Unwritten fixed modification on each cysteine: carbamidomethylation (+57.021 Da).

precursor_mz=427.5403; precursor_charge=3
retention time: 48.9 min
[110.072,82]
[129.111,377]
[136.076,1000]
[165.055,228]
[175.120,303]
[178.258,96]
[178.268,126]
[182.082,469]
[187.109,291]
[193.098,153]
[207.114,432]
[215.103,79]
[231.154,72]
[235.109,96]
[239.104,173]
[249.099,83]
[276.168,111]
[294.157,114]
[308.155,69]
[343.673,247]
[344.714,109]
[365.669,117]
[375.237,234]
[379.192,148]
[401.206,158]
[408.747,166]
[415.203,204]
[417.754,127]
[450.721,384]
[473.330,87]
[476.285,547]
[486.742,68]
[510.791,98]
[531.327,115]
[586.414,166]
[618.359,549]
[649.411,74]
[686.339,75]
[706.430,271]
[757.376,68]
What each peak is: 136.076: immonium Y | 182.082: y1 | 450.721: b9^2+ | 187.109: a2 | 415.203: b8^2+ | 239.104: y2 | 365.669: b7^2+ | 294.157: internal-HGV | 110.072: immonium H | 215.103: b2
Putative IDs:
* DVPHSHGVAAAGY - 99%
Modifications: none
Calculated monoisotopic mass: 1279.5945 Da
Precursor mass error: +3.5 ppm
Intensity explained: 35%
Cleavages seen: 6 of 12
Protein match: Hypothetical conserved protein (RHE_PD00034, Q8KKW4)
Specificity: one end was not made by the enzyme

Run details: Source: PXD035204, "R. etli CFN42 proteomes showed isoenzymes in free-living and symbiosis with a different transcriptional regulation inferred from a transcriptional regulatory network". Biological source: Rhizobium etli CFN 42. The digest was prepared with trypsin. These are HCD spectra acquired on LTQ.